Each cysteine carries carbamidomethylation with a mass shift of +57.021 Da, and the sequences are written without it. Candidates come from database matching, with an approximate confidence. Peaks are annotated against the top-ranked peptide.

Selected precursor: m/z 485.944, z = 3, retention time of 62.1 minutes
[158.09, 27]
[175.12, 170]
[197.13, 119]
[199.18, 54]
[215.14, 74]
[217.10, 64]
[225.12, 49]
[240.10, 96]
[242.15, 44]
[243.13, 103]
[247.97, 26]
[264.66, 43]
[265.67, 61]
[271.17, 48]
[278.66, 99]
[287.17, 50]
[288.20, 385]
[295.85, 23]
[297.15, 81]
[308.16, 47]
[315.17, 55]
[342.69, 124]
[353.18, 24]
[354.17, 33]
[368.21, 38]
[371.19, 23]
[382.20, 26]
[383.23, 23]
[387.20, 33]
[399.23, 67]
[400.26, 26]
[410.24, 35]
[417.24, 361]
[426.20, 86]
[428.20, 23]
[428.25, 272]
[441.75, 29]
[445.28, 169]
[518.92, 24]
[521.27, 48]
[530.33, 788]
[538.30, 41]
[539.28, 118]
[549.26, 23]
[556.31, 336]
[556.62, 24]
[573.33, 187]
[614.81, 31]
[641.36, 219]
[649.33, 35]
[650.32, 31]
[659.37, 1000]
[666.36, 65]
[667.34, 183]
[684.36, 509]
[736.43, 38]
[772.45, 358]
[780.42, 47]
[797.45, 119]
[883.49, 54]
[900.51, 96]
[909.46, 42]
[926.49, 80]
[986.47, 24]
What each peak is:
y5	659.37
y4	530.33
b6	684.36
y2	288.20
y3	417.24
y6	772.45
b5	556.31
b4	428.25
b11^2+	641.36
b6-NH3	667.34
y1	175.12
b6^2+	342.69
b7	797.45
b5-NH3	539.28
internal-EL	243.13
b5^2+	278.66
y7	900.51
b3-H2O	297.15
b8	926.49
internal-EL-CO	215.14
b7^2+	399.23
b6-H2O	666.36
y4^2+	265.67
b3	315.17
y7-NH3	883.49
a3	287.17
internal-EL-H2O	225.12
y2-NH3	271.17
b7-NH3	780.42
internal-LQ	242.15
b8-NH3	909.46
b5-H2O	538.30
b4-H2O	410.24
y7-H2O^2+	441.75
y1-NH3	158.09
a4	400.26
internal-ELQ-H2O	353.18
internal-ELQ	371.19
Best candidate: KGELQQLEIELR (very high)
Chemical formula: C63H110N18O21 | Calculated mass: 1454.8093 Da | Cleavages seen: 9 of 11

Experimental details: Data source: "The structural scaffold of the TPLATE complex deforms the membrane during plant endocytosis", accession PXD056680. The biological material was derived from Arabidopsis thaliana. Protease: trypsin.